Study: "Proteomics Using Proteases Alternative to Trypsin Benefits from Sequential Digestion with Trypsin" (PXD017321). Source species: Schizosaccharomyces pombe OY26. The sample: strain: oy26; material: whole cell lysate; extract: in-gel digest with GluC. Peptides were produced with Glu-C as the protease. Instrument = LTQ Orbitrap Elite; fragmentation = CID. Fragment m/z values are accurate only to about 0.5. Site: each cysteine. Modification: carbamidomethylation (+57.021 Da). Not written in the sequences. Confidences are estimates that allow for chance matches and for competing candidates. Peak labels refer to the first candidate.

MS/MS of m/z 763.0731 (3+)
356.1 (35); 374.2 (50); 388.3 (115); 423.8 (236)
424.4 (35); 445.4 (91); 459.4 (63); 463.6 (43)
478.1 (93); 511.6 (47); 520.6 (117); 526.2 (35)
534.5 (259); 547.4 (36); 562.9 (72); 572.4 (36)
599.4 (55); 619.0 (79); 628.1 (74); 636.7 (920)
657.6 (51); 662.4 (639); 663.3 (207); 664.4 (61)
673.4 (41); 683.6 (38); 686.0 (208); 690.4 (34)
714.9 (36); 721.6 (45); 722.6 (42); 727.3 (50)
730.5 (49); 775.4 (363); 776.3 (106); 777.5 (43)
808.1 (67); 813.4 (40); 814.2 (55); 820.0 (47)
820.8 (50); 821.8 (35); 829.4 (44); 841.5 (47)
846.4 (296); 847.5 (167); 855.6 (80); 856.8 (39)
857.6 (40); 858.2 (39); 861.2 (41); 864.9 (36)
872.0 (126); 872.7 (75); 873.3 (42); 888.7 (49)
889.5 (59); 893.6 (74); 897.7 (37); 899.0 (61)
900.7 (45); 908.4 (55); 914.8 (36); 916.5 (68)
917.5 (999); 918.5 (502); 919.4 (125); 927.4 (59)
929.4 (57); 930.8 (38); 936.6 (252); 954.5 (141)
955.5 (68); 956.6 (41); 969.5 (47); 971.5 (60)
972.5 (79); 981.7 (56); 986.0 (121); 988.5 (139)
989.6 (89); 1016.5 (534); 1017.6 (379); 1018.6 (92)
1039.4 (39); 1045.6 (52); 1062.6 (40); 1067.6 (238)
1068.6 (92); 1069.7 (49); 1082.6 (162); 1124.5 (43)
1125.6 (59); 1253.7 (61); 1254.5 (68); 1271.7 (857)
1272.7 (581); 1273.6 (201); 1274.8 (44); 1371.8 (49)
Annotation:
- y6, 673.4
- y8, 916.5
- y9, 1045.6
- y11, 1271.7
- y11^2, 636.7
- y12^2, 686.0
- y15^2, 813.4
- b5, 547.4
- b6, 662.4
- b7, 775.4
- b8, 846.4
- b8^2, 423.8
- b9, 917.5
- b10, 1016.5
- b13, 1371.8
- b16^2, 872.0
- b18^2, 986.0
- b7^2 or b3-NH3, 388.3
- b6+i, 663.3
- b7+i, 776.3
- b8+i, 847.5
- b9+i, 918.5
- b10+i, 1017.6
- y11+i, 1272.7
Potential peptides:
1. RFTAADLAAVPEESRKQVLGE: 99%
Elemental formula: C99H163N29O33
Calculated monoisotopic mass: 2286.1968 Da
Mass error: +0.3 ppm
Cleavages seen: 11 of 20
Protein's organism: Schizosaccharomyces pombe
Precursor neutral mass: 2286.197 Da